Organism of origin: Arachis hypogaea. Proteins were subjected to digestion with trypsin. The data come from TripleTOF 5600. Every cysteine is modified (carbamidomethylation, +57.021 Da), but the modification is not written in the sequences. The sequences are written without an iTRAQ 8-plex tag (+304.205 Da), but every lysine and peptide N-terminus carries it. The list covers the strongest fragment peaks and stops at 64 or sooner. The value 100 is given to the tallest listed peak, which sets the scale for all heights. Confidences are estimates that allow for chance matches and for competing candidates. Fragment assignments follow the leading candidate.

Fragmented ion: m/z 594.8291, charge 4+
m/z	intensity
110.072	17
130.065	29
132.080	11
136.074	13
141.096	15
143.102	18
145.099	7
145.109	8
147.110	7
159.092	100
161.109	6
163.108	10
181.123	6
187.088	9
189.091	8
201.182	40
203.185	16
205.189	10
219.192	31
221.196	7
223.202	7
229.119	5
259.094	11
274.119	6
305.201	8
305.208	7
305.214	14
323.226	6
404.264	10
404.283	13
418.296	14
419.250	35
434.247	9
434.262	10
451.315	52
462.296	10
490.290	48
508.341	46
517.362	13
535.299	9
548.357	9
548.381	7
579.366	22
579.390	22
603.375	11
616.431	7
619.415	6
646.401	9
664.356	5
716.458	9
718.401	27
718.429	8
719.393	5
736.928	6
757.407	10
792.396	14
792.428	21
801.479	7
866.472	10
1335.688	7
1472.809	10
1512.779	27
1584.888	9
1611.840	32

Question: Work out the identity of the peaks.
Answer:
ion	m/z
y1	451.32
y2	508.34
y3	579.37
y11	1472.81
b1	419.25
b2	490.29
b3	603.38
b4	718.40
b11	1512.78
b12	1611.84
a2	462.30
LD internal	229.12
immonium W	159.09

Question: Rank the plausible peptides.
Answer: NALDWGSRPPNVWAGK
Probability correct: 99%